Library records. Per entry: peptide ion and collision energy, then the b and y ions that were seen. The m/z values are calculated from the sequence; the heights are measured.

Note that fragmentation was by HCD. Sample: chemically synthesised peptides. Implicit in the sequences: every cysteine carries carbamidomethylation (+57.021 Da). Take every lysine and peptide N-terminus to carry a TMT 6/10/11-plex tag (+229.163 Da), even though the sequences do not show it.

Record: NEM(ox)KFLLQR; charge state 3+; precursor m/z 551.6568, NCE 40
175.119 : 1.000 [y1], 303.178 : 0.097 [y2], 344.213 : 0.250 [b1],
416.262 : 0.111 [y3], 473.256 : 0.250 [b2], 489.278 : 0.139 [b4 2+],
517.340 : 0.250 [y6 2+], 529.346 : 0.125 [y4], 562.812 : 0.139 [b5 2+],
619.354 : 0.153 [b6 2+], 675.896 : 0.042 [b7 2+], 676.414 : 0.153 [y5],
739.926 : 0.028 [b8 2+]

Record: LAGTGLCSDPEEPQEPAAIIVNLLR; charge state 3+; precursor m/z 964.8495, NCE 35
175.119 : 0.090 [y1], 288.203 : 0.030 [y2], 343.254 : 0.100 [b1],
401.287 : 0.020 [y3], 414.291 : 0.110 [b2], 471.313 : 0.050 [b3],
515.330 : 0.070 [y4], 540.350 : 0.040 [y10 2+], 572.361 : 0.080 [b4],
614.398 : 0.110 [y5], 629.382 : 0.180 [b5], 717.427 : 0.060 [y13 2+],
727.482 : 0.200 [y6], 742.466 : 0.260 [b6], 840.567 : 0.130 [y7],
902.497 : 0.130 [b7], 911.604 : 0.110 [y8], 982.641 : 0.080 [y9],
989.529 : 0.090 [b8], 1079.693 : 1.000 [y10], 1104.556 : 0.870 [b9],
1201.608 : 0.010 [b10], 1208.736 : 0.210 [y11], 1330.651 : 0.120 [b11],
1336.795 : 0.050 [y12], 1433.848 : 0.480 [y13], 1459.694 : 0.270 [b12],
1562.890 : 0.040 [y14], 1691.933 : 0.010 [y15], 1788.985 : 0.020 [y16],
1813.848 : 0.010 [b15]

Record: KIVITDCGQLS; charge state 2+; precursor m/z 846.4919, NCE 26
219.134 : 0.030 [y2], 347.193 : 0.010 [y3], 507.360 : 0.020 [b5 2+],
564.245 : 0.030 [y5], 564.873 : 0.220 [b6 2+], 587.428 : 0.020 [b1],
644.889 : 0.060 [b7 2+], 673.399 : 0.090 [b8 2+], 700.512 : 0.020 [b2],
737.429 : 1.000 [b9 2+], 780.319 : 0.020 [y7], 793.971 : 0.780 [b10 2+],
799.581 : 0.050 [b3], 893.403 : 0.010 [y8], 912.665 : 0.050 [b4],
1013.712 : 0.030 [b5], 1128.739 : 0.040 [b6], 1345.791 : 0.020 [b8],
1473.850 : 0.010 [b9]

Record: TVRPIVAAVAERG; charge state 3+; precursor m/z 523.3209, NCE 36
232.140 : 0.526 [y2], 266.148 : 0.026 [y5 2+], 293.697 : 0.961 [b3 2+],
331.218 : 0.141 [b1], 342.224 : 0.026 [b4 2+], 361.183 : 0.038 [y3],
398.766 : 0.090 [b5 2+], 430.286 : 0.231 [b2], 432.220 : 0.333 [y4],
448.300 : 0.103 [b6 2+], 483.819 : 0.256 [b7 2+], 519.337 : 0.820 [b8 2+],
531.289 : 0.385 [y5], 568.871 : 0.897 [b9 2+], 586.387 : 0.115 [b3],
602.326 : 0.513 [y6], 604.390 : 0.885 [b10 2+], 619.372 : 0.141 [y12 2+],
668.911 : 0.590 [b11 2+], 673.363 : 1.000 [y7], 772.431 : 0.500 [y8],
885.515 : 0.064 [y9], 982.568 : 0.436 [y10], 1037.667 : 0.064 [b8]

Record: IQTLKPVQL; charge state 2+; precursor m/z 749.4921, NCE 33
260.160 : 0.090 [y2], 343.254 : 0.530 [b1], 456.282 : 0.190 [y4],
471.313 : 0.200 [b2], 521.855 : 1.000 [b5 2+], 570.381 : 0.060 [b6 2+],
572.361 : 0.130 [b3], 578.369 : 0.010 [y8 2+], 619.915 : 0.660 [b7 2+],
683.945 : 0.820 [b8 2+], 685.445 : 0.160 [b4], 813.540 : 0.200 [y5],
926.624 : 0.060 [y6], 1027.671 : 0.080 [y7], 1042.703 : 0.130 [b5],
1155.730 : 0.160 [y8], 1238.824 : 0.010 [b7]